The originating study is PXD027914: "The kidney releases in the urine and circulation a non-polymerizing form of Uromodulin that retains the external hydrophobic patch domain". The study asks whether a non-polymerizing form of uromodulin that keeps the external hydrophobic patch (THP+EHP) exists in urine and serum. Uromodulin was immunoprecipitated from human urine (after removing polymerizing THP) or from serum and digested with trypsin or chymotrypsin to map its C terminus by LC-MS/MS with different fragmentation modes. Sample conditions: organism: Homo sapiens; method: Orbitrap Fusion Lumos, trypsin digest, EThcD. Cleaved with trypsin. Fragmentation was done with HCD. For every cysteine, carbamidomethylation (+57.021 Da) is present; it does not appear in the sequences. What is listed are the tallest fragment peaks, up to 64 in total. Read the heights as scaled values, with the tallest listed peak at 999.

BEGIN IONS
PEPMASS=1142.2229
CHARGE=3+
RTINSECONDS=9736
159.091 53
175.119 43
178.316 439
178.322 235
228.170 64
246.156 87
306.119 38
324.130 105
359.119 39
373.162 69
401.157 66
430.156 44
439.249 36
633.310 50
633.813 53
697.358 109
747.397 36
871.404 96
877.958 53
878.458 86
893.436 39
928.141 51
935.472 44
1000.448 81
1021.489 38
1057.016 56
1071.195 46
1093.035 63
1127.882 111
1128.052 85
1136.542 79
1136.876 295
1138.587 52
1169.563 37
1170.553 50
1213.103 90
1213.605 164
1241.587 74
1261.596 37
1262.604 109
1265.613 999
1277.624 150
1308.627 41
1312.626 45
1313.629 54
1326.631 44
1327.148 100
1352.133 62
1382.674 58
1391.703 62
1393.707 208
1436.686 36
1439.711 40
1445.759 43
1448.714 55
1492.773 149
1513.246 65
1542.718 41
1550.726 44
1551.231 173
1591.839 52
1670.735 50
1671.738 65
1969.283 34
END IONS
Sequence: (carb)-GNWQDKVEGLAAGADDYVVKPFQFEELEAR [70%]
Precursor neutral mass: 3423.647 Da
Peak identities: y1 175.119 | y2 246.156 | y7 893.436 | y8 1021.489 | y10 1265.613 | y10++ 633.310 | y11 1393.707 | y11++ 697.358 | y12 1492.773 | y13 1591.839 | y14++ 877.958 | y15++ 935.472 | y18++ 1057.016 | y20++ 1128.052 | y22++ 1213.103 | y23++ 1277.624 | y24++ 1327.148 | y26++ 1448.714 | b3 401.157 | b7 871.404 | b8 1000.448 | b10 1170.553 | b11 1241.587 | b12 1312.626 | b16 1670.735 | y26-H2O++ 1439.711 | a3 373.162 | parent-NH3+++ 1136.542 | int. KV 228.170 | int. GADD 359.119 | immonium W 159.091 | y10++ M+1 633.813 | y14++ M+1 878.458 | parent-NH3+++ M+1 1136.876 | y22++ M+1 1213.605 | b12 M+1 1313.629 | b16 M+1 1671.738